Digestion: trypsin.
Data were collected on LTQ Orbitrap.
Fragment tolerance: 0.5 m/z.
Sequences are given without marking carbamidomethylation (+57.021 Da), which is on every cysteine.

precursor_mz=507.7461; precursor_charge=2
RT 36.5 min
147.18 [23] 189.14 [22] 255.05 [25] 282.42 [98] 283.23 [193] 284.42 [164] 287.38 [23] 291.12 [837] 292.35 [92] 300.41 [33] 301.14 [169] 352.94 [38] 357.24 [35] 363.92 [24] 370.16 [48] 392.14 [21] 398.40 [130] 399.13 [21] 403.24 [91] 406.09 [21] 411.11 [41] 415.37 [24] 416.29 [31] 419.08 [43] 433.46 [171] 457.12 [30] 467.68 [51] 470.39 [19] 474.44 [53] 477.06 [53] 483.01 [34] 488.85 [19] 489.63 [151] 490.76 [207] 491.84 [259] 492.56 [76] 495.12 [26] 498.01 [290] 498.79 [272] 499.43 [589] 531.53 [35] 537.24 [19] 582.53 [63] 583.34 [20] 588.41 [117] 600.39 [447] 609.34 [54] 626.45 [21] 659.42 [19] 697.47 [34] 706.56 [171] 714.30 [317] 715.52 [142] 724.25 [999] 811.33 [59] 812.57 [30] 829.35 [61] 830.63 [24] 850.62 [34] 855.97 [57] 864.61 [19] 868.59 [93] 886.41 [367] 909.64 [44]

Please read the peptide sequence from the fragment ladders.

For precursor m/z 507.7461 and charge 2+: neutral mass 1013.478 Da.

Start at 19.018 (water plus a proton) and follow the y series from the C-terminus:
y1 147.18: +128.16 = K/Q
y3 291.12: +143.94 = a gap, perhaps G + S
y ion 600.39: +309.27 = an open gap
y ion 714.30: +113.91 = N
y ion 829.35: +115.05 = D
y ion 886.41: +57.06 = G
MH+ - last y ion: 128.07 = K/Q

b ladder from the N-terminus, baseline proton = 1.007:
b ion 301.14: +300.13 = a gap, perhaps H + Y, or N + W
b ion 609.34: +308.20 = an open gap
b ion 724.25: +114.91 = D
The last b ion falls 272.22 short of MH+ minus water, which corresponds to an open gap

b 609.34 plus y 600.39 differs from the neutral mass plus two protons by 194.24 = a gap, perhaps G + H, or P + P

Sequence with mass gaps: (K/Q)GDN<194.24>D<143.94>(K/Q).

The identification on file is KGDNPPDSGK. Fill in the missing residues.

The gap of 194.24 is PP, calculated 194.106.
The gap of 143.94 is SG, calculated 144.053.
Calculated mass 1013.478 Da; observed 1013.478 Da.

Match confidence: very strong
Fragment annotation:
| m/z | ion |
|---|---|
| 724.25 | b7 |
| 291.12 | y3 |
| 600.39 | y6 |
| 886.41 | y9 |
| 714.30 | y7 |
| 283.23 | b3-18 |
| 301.14 | b3 |
| 829.35 | y8 |
| 609.34 | b6 |
| 495.12 | b5-17 |
| 147.18 | y1 |